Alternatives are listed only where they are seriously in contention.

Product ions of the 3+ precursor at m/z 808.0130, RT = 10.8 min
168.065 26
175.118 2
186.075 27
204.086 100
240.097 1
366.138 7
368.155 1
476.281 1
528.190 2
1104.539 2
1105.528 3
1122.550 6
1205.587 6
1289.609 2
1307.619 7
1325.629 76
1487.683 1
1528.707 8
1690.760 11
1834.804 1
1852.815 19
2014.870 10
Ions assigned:
175.118	y1 +R
476.281	y4 +STI
240.097	b2-18
368.155	b3-18
168.065	oxonium HexNAc-2H2O
186.075	oxonium HexNAc-H2O
204.086	oxonium HexNAc
366.138	oxonium HexHexNAc
528.190	oxonium Hex2HexNAc
1122.550	Y0
1325.629	Y1
1528.707	Y2
1690.760	Y3
1852.815	Y4
2014.870	Y5
Proposed peptide: EQQFN(HexNAc4Hex3)STIR selected as M+1
Chance of being right: 90%
Modifications: an N-glycan of composition HexNAc4Hex3 on N5 | Matched intensity: 93% | Residues the ladder does not order: E1-N5, S6-I8

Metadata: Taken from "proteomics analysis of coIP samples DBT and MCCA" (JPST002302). organism=Mus musculus. Digest: trypsin. The mass spectrometer used was Q Exactive, with HCD as the fragmentation method.